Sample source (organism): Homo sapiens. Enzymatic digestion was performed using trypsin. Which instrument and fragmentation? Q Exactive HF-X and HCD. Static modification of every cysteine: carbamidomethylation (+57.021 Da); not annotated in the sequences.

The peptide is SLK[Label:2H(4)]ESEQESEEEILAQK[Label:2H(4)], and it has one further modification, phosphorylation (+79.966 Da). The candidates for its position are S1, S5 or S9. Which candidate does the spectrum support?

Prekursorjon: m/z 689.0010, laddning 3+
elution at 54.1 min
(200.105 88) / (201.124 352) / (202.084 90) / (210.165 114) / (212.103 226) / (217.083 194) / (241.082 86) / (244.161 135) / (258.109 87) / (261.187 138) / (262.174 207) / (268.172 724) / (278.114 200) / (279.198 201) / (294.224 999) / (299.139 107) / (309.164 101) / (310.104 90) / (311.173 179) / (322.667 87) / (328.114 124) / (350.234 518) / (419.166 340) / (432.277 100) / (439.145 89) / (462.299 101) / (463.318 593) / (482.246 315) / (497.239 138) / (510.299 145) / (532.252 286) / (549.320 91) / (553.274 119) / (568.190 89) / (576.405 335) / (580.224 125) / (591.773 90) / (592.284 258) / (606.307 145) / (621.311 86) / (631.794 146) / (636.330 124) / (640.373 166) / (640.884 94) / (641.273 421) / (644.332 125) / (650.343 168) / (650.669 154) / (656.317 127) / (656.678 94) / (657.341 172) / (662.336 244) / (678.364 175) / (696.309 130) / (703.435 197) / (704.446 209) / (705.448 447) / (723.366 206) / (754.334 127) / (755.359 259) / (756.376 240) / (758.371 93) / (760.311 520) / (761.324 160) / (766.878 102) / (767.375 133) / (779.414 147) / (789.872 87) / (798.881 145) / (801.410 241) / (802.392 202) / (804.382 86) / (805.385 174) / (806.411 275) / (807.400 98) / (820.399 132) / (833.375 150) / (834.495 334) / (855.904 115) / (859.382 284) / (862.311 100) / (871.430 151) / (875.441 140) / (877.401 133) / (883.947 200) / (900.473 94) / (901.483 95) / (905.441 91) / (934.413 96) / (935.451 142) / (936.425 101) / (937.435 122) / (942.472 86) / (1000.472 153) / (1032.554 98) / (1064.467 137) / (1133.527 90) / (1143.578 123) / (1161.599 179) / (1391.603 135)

Ion(s) b(5) at 549.320, b(6) at 678.364 and b(7) at 806.411: match for S9, no match for S5. The modification must be on S9, not on S1, to fit b(2) at 201.124, b(6) at 678.364 and b(7) at 806.411. The position is S9, as in SLK[Label:2H(4)]ESEQES[Phospho]EEEILAQK[Label:2H(4)].

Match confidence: 0.99
Explained peaks: 201.124 is b(2); 261.187 is y(2)-H2O; 262.174 is y(2)-NH3; 279.198 is y(2); 350.234 is y(3); 463.318 is y(4); 549.320 is b(5); 576.405 is y(5); 631.794 is b(11)-H3PO4^2; 678.364 is b(6); 696.309 is b(12)-H3PO4^2; 705.448 is y(6); 806.411 is b(7); 834.495 is y(7); 883.947 is y(15)-H3PO4^2; 1032.554 is y(9)-H3PO4; 1133.527 is b(10)-H3PO4; 1161.599 is y(10)-H3PO4; 1391.603 is b(12)-H3PO4